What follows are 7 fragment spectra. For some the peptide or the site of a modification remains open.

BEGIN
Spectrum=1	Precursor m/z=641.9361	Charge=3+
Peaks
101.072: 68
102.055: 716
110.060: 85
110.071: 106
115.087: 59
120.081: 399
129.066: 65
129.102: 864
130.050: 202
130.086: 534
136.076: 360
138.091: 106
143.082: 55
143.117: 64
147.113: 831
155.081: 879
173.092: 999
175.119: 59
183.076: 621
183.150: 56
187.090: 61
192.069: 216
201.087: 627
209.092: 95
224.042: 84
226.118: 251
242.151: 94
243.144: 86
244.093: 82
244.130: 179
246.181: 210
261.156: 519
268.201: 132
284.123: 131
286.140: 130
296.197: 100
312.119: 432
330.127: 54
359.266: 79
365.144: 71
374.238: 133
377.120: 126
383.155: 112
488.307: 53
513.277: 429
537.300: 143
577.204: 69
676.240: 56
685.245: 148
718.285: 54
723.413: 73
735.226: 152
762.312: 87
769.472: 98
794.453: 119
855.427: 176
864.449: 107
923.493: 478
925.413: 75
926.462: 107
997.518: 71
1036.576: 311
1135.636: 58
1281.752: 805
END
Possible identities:
#1 EAEAAGADFVGDTDYINK with a calcium ion in place of two protons (+37.947 Da); the site is not settled, 0.40
#2 none of these, 0.60
Observed mass: 1922.786 Da
Labelled peaks: internal-AG-CO (101.072); a1 (102.055); internal-AA-CO (115.087); imm. F (120.081); internal-AG (129.066); y1-H2O (129.102); y1-NH3 (130.086); imm. Y (136.076); internal-AA (143.082); y1 (147.113); a2 (173.092); b2-H2O (183.076); b2 (201.087); y2-H2O (243.144); y2-NH3 (244.130); y2 (261.156); b3-H2O (312.119); b3 (330.127); y3 (374.238); b4-H2O (383.155); y4 (537.300); y13-NH3++ (718.285); b8-H2O (735.226); y14++ (762.312); y8 (925.413)

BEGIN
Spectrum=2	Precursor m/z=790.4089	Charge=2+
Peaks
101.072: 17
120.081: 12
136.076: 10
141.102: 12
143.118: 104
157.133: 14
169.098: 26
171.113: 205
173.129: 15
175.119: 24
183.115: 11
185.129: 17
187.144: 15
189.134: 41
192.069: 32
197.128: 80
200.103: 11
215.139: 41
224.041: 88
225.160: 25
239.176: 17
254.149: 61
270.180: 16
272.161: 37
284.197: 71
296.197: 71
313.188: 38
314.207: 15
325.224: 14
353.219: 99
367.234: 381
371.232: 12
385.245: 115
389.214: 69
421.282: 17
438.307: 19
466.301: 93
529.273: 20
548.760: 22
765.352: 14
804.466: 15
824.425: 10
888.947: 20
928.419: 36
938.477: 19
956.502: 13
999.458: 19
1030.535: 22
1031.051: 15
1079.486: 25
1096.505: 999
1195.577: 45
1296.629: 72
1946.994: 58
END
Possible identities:
#1 AVITVPAYFNDAE(me)R, 0.75
#2 AVITVPAYFNDAER(me), 0.10
Positional isomers that this scan does not fully resolve.
From protein: Chaperone protein DnaK (dnaK, P17820); Residues: 112-125; Observed mass: 1578.803 Da
Labelled peaks for the first candidate: imm. F (120.081); imm. Y (136.076); internal-PA-CO (141.102); a2 (143.118); internal-PA (169.098); b2 (171.113); y1 (175.119); internal-IT-CO (187.144); internal-VP (197.128); internal-IT (215.139); b3 (284.197); internal-VIT-H2O (296.197); internal-VIT (314.207); b4-H2O (367.234); b4 (385.245); y3 (389.214); b5-H2O (466.301); y9++ (548.760); y6 (765.352); y7 (928.419); y8 (999.458); y9-NH3 (1079.486); y9 (1096.505); y10 (1195.577); y11 (1296.629)

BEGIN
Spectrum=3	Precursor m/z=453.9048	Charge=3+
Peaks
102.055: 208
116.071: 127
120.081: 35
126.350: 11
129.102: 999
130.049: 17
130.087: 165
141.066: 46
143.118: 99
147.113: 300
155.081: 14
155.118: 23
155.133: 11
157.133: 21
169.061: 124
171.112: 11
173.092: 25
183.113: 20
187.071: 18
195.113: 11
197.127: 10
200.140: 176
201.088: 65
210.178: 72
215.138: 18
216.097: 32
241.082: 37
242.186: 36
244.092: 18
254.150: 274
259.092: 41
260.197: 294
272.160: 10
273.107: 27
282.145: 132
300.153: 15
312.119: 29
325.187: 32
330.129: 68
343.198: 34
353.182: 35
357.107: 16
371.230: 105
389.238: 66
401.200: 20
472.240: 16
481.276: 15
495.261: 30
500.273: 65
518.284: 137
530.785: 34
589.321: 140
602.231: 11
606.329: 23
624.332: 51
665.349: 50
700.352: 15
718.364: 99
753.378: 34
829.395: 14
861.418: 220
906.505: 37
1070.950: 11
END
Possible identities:
#1 EGIAKE(me)EAEELK, 0.90
Modified residues: methylation on E6; Share of listed intensity explained: 81%; Cleavages seen: 10 of 11; From protein: Large ribosomal subunit protein bL12 (rplL, P02394); Residues: 99-110; Observed mass: 1358.693 Da; Residues the ladder does not order: E1-G2
Labelled peaks: a1 (102.055); y1-H2O (129.102); y1-NH3 (130.087); internal-GI-CO (143.118); y1 (147.113); b2-H2O (169.061); internal-GI (171.112); internal-EA-CO (173.092); b2 (187.071); internal-AK (200.140); internal-EA (201.088); internal-EE-H2O (241.082); y2-H2O (242.186); internal-EE (259.092); y2 (260.197); a3 (272.160); internal-E(me)E (273.107); b3-H2O (282.145); b3 (300.153); internal-EAE-H2O (312.119); internal-AKE(me)-H2O (325.187); internal-EAE (330.129); internal-AKE(me) (343.198); b4-H2O (353.182); y3-H2O (371.230); y3 (389.238); internal-KE(me)E (401.200); internal-AKE(me)E (472.240); b5-H2O (481.276); y8++ (495.261); y4-H2O (500.273); y4 (518.284); y9++ (530.785); y5 (589.321); b6-H2O (624.332); y6-H2O (700.352); y6 (718.364); b7-H2O (753.378); y7 (861.418)

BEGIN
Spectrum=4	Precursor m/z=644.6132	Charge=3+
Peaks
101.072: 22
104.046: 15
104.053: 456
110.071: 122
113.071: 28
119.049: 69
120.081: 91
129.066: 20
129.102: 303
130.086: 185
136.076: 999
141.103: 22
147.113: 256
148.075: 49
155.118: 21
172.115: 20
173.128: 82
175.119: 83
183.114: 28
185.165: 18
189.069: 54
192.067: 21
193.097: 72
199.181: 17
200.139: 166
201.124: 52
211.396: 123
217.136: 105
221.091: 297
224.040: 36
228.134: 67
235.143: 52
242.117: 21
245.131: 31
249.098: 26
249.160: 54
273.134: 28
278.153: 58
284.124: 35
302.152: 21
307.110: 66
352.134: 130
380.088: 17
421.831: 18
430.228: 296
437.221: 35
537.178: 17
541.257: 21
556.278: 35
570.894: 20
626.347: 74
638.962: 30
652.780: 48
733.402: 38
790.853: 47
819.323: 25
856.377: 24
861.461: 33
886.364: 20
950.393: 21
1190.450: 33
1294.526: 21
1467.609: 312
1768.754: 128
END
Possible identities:
#1 YGMIYVDRDNEGN(-nh3)GSMK, 0.35
#2 YGMIYVDRDN(-nh3)EGNGSMK, 0.35
#3 none of these, 0.30
Positional isomers that this scan does not fully resolve.
Observed mass: 1930.818 Da
Labelled peaks for the first candidate: imm. M (104.053); y1-H2O (129.102); y1-NH3 (130.086); imm. Y (136.076); y1 (147.113); internal-GM (189.069); a2 (193.097); internal-MI-CO (217.136); b2 (221.091); internal-MI (245.131); y2 (278.153); internal-GMI (302.152); b3 (352.134); y12++ (652.780); y14++ (790.853); y8 (819.323); y15++ (856.377); y13 (1467.609); y16 (1768.754)

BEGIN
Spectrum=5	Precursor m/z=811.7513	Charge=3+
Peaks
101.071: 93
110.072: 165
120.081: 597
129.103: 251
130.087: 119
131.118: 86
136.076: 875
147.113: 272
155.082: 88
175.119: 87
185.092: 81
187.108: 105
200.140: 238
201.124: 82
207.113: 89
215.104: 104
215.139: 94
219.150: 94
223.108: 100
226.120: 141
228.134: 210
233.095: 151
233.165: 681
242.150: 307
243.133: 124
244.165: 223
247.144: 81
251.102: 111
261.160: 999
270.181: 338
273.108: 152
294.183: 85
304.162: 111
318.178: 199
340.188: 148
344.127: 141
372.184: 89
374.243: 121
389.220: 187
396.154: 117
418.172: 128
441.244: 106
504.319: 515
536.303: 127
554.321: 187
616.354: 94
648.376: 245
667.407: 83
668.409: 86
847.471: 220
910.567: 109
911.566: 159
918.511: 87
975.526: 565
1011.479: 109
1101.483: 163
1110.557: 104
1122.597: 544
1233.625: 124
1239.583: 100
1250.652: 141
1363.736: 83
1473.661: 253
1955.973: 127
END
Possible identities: unidentified
Observed mass: 2432.232 Da

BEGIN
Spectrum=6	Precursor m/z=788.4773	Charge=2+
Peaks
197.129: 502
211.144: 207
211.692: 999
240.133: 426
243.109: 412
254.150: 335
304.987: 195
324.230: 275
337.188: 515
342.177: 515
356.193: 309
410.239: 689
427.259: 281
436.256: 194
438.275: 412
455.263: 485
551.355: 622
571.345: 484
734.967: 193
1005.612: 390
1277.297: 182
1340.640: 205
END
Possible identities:
#1 VGNALPLINIPVGTVV, 0.60
#2 none of these, 0.40
Observed mass: 1574.940 Da
Labelled peaks: internal-GNA (243.109); internal-PVG (254.150); internal-LPL (324.230); b4 (342.177); internal-GNAL (356.193); b5 (455.263); internal-PLINI (551.355); y6 (571.345); b10 (1005.612)

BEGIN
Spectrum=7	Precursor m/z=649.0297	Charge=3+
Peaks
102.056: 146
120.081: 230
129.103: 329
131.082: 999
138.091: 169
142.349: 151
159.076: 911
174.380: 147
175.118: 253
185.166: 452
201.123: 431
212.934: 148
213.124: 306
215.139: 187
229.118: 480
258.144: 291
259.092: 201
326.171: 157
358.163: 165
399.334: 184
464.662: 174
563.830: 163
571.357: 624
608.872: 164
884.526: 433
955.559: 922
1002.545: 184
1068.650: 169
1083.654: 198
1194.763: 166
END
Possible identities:
#1 SAVEELTFIAGQKPVVTR, 0.90
Modified residues: none; Share of listed intensity explained: 68%; Cleavages seen: 7 of 17; From protein: Large ribosomal subunit protein uL5 (rplE, P12877); Residues: 52-69; Observed mass: 1944.067 Da; Specificity: one end was not made by the enzyme; Residues the ladder does not order: S1-A2, E4-F8, G11-K13, P14-T17
Labelled peaks: imm. E (102.056); imm. F (120.081); a2 (131.082); b2 (159.076); y1 (175.118); internal-VT (201.123); internal-LT (215.139); internal-VE (229.118); b3 (258.144); internal-EE (259.092); internal-VEE (358.163); y5 (571.357); y8 (884.526); y9 (955.559); y10 (1068.650)

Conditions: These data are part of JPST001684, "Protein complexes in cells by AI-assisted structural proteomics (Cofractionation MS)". Material from Bacillus subtilis subsp. subtilis str. 168 was analysed. Digestion enzyme: trypsin. Run on Q Exactive.